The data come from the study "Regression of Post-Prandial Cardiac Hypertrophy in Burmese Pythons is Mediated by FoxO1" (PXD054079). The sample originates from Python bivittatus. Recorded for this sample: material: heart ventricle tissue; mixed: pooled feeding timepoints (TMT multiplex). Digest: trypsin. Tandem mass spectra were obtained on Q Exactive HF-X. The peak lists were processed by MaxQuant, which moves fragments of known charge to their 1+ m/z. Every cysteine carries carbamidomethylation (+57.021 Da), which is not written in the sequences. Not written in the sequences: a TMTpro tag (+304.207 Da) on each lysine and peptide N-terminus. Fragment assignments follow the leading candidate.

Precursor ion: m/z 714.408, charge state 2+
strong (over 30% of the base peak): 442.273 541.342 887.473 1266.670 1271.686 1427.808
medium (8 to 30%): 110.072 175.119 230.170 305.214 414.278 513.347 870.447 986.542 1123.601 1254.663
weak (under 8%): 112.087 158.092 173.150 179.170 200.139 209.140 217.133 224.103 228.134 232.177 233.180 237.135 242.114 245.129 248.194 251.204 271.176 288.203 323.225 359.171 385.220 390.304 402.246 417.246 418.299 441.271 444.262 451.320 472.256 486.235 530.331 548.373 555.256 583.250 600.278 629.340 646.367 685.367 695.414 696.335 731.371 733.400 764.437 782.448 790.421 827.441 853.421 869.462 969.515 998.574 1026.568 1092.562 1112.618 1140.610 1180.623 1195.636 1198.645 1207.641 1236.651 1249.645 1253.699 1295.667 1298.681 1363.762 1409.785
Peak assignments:
175.119	y1 +R
288.203	y2 +I
402.246	y3 +N
646.367	y5 +PF
733.400	y6 +S
790.421	y7 +G
887.473	y8 +P
986.542	y9 +V
442.273	b1 +H
541.342	b2 +V
695.414	b4 +PG
782.448	b5 +S
1026.568	b7 +PF
1140.610	b8 +N
1253.699	b9 +I
158.092	y1-NH3
271.176	y2-NH3
385.220	y3-NH3
629.340	y5-NH3
869.462	y8-H2O
870.447	y8-NH3
969.515	y9-NH3
764.437	b5-H2O
414.278	a1
513.347	a2
998.574	a7
1112.618	a8
1427.808	prec
200.139	internal-NI-CO
217.133	internal-PF-CO
224.103	internal-PGS-H2O
228.134	internal-NI
242.114	internal-PGS
245.129	internal-PF
359.171	internal-PFN
472.256	internal-PFNI
486.235	internal-PGSPF
600.278	internal-PGSPFN
110.072	immonium H
112.087	immonium R-NH3
305.214	intact tag
Proposed peptides:
1. HVPGSPFNIR - 0.99
Modifications: only the fixed ones; Molecular formula: C59[13C]7H103N17[15N]2O16; Calculated monoisotopic mass: 1426.8006 Da; Explained intensity: 64%; Backbone bonds with an ion: 8 of 9; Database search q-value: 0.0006; Source protein: Filamin-C (FLNC, A0A9F5IMK9); Protein positions: 2489-2498